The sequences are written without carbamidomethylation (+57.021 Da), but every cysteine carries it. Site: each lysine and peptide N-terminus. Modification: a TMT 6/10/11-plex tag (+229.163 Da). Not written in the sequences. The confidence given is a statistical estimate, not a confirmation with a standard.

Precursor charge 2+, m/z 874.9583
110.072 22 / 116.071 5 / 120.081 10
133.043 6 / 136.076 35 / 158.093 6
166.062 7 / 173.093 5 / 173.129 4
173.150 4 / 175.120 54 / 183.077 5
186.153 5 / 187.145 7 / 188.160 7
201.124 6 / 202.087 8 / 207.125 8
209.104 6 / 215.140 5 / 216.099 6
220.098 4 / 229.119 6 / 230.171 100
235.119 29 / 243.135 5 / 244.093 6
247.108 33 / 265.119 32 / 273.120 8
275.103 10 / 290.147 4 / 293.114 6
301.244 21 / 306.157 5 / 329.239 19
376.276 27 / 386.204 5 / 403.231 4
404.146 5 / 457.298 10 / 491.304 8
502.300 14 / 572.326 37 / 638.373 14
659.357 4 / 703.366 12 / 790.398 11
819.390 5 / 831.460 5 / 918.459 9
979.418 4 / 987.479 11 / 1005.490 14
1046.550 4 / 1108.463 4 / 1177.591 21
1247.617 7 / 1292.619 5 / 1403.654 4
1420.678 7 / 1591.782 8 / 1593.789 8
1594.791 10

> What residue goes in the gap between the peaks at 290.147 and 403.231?
Observed difference: 113.084. Matching residue: leucine or isoleucine (L/I). Residue mass: 113.084.

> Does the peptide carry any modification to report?
Yes, specifically deamidation on N3.

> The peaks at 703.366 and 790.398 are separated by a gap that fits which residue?
Gap: 87.032 | Match: serine (S) | Residue mass: 87.032

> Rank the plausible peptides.
VQN(+0.98)MSQSIEVLDR (confidence 0.99)

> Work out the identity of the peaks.
y1-NH3 = 158.093, y1 = 175.120, intact tag = 230.171, y2-NH3 = 273.120, y2 = 290.147, a1 = 301.244, b1 = 329.239, y3-NH3 = 386.204, y3 = 403.231, b2 = 457.298, y4 = 502.300, b3 = 572.326, b4 = 703.366, b5 = 790.398, y7 = 831.460, b6 = 918.459, b7-H2O = 987.479, b7 = 1005.490, y9 = 1046.550, y10 = 1177.591, b9 = 1247.617, y11 = 1292.619, y12-NH3 = 1403.654, y12 = 1420.678

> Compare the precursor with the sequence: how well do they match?
The theoretical value, m/z 874.9561, yields a relative error of +2.5 ppm.

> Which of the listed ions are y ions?
y1, y2, y3, y4, y7, y9, y10, y11 and y12.